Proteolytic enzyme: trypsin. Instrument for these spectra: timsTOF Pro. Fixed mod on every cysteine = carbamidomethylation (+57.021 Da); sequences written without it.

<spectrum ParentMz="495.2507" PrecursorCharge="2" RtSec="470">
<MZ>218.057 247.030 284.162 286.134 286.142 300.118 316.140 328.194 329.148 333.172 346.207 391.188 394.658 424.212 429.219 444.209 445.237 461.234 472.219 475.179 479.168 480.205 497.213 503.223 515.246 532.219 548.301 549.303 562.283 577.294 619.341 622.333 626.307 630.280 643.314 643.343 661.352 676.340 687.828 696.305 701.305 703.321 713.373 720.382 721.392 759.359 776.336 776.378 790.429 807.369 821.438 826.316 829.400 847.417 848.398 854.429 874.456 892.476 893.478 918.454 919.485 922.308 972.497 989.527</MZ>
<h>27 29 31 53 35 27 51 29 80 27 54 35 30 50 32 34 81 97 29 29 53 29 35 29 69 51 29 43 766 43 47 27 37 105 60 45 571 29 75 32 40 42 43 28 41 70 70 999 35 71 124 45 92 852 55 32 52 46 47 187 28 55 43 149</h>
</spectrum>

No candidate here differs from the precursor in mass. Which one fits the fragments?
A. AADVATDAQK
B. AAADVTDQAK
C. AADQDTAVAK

Pick B, AAADVTDQAK. b and y ions that find a matching peak: 6 for A, 9 for B and 3 for C.

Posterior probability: 99%
Assigned peaks: 286.142 internal ADV, 329.148 b4, 346.207 y3, 424.212 y8++, 444.209 y4-NH3, 461.234 y4, 562.283 y5, 643.343 y6-H2O, 661.352 y6, 759.359 y7-NH3, 776.378 y7, 829.400 y8-H2O, 847.417 y8, 918.454 y9